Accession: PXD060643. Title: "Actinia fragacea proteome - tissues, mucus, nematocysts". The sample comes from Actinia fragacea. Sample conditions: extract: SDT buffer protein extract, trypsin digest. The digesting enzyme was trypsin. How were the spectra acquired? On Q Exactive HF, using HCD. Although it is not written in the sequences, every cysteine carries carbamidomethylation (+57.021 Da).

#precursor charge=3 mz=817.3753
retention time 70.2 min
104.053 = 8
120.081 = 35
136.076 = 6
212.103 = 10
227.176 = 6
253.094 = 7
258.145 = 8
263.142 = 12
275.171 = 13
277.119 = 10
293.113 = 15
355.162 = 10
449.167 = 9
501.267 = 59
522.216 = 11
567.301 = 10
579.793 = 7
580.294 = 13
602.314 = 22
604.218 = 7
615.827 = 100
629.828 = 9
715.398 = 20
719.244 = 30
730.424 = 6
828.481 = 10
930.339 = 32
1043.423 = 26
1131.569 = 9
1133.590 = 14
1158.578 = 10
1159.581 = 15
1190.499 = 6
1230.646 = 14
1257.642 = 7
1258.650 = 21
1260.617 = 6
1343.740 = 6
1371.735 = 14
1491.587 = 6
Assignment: DHGMYDPNLFEGDMLLTPEQK (confidence 99%)
PTMs: none
Elemental formula: C107H160N26O36S2
Theoretical neutral mass: 2449.0930 Da
Mass error: +4.5 ppm
Matched intensity: 57%
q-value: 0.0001
From protein: Metalloendopeptidase (LOC116290999, A0A6P8HE49)
Position in protein: 17-37
Observed mass: 2449.104 Da
Cleavage: one end was not made by the enzyme
Stretches of unproven order: D1-H2, G3-Y5, P7-N8, G12-D13, P18-E19, Q20-K21
Peak assignments:
104.053 = 8 (imm. M)
120.081 = 35 (imm. F)
136.076 = 6 (imm. Y)
212.103 = 10 (PN internal)
227.176 = 6 (LL internal)
253.094 = 7 (b2)
258.145 = 8 (y2-NH3)
263.142 = 12 (none)
275.171 = 13 (y2)
277.119 = 10 (FE internal)
293.113 = 15 (none)
355.162 = 10 (PEQ internal)
449.167 = 9 (FEGD internal)
501.267 = 59 (y4)
522.216 = 11 (b9^2+)
567.301 = 10 (none)
579.793 = 7 (none)
580.294 = 13 (none)
602.314 = 22 (y5)
604.218 = 7 (b5)
615.827 = 100 (none)
629.828 = 9 (none)
715.398 = 20 (y6)
719.244 = 30 (b6)
730.424 = 6 (none)
828.481 = 10 (y7)
930.339 = 32 (b8)
1043.423 = 26 (b9)
1131.569 = 9 (y10)
1133.590 = 14 (none)
1158.578 = 10 (none)
1159.581 = 15 (none)
1190.499 = 6 (b10)
1230.646 = 14 (none)
1257.642 = 7 (none)
1258.650 = 21 (none)
1260.617 = 6 (y11)
1343.740 = 6 (none)
1371.735 = 14 (none)
1491.587 = 6 (b13)